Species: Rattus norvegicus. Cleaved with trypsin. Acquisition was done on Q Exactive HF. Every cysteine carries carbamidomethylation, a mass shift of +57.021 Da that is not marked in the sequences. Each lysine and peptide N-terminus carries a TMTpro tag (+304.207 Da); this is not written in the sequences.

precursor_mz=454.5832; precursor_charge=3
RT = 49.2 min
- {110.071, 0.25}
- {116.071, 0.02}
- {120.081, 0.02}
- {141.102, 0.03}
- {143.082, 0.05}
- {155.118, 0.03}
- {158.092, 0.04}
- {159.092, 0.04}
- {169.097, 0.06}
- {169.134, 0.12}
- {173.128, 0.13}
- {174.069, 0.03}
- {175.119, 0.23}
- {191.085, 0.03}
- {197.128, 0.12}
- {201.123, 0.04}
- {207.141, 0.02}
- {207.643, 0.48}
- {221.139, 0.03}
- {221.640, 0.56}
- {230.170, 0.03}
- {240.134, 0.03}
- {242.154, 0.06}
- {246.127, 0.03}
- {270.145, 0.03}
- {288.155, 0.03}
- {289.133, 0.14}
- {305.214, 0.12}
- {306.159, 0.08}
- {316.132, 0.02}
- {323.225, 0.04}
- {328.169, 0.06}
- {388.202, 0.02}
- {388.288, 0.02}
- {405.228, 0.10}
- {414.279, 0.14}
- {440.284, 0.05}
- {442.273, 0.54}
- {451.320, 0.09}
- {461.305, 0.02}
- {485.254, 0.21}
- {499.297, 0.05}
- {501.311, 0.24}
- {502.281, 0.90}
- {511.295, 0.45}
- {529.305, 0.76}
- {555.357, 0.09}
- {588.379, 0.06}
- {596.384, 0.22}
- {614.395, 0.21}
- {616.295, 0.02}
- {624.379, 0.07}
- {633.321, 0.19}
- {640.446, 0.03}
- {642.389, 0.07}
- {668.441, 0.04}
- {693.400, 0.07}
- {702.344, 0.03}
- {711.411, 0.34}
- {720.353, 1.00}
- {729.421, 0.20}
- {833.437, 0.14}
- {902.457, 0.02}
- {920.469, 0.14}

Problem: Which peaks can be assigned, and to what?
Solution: 110.071 H immonium; 158.092 y1-NH3; 169.134 int. PV-CO; 173.128 int. SI-CO; 175.119 y1; 197.128 int. PV; 201.123 int. SI; 221.640 b1++; 270.145 int. SIS-H2O; 288.155 int. SIS; 289.133 y2-NH3; 305.214 whole tag; 306.159 y2; 316.132 int. SMP; 328.169 int. MPV; 388.202 y3-NH3; 405.228 y3; 414.279 a1; 442.273 b1; 485.254 y4-NH3; 501.311 a2; 502.281 y4; 511.295 b2-H2O; 529.305 b2; 614.395 a3; 616.295 y5-NH3; 624.379 b3-H2O; 633.321 y5; 642.389 b3; 702.344 y6-H2O; 711.411 b4-H2O; 720.353 y6; 729.421 b4; 833.437 y7; 902.457 y8-H2O; 920.469 y8

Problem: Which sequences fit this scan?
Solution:
1. HSISMPVMR (confident)